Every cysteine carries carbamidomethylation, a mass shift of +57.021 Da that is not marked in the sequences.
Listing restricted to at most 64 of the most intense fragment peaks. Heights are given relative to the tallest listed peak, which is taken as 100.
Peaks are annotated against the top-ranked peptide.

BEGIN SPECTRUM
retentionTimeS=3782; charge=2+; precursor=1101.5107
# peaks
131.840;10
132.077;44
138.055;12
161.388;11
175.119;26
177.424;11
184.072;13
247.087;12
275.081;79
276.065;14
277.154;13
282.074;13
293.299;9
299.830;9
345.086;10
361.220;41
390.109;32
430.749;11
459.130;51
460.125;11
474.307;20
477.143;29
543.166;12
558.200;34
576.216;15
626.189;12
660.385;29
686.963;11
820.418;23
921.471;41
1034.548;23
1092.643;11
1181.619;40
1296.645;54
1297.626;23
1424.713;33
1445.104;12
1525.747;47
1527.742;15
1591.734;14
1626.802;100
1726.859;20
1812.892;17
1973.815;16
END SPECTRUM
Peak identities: {"175.12": "y1 +R", "361.22": "y3 +SV", "474.31": "y4 +L", "660.39": "y5 +W", "820.42": "y6 +C", "921.47": "y7 +T", "1034.55": "y8 +L", "1181.62": "y9 +F", "1296.65": "y10 +D", "1424.71": "y11 +Q", "1525.75": "y12 +T", "1626.80": "y13 +T", "1812.89": "y15 +SV", "275.08": "b2 +NC", "390.11": "b3 +D", "477.14": "b4 +S", "576.22": "b5 +V", "459.13": "b4-H2O", "558.20": "b5-H2O", "247.09": "a2", "276.07": "int(CD)"}
Match: NCDSVTTQDFLTCWLSVR (prob. 99%)
Error: +8.5 ppm; Bond coverage: 15 of 17; Neutral mass: 2201.007 Da

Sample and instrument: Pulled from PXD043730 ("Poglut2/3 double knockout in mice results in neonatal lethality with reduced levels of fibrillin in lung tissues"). The sample comes from Mus musculus. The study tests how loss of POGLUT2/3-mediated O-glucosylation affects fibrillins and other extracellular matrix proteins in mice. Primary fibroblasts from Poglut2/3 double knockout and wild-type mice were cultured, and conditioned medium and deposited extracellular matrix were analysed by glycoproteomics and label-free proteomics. Proteolysis was carried out with trypsin. MS instrument: Q Exactive | fragmentation: HCD.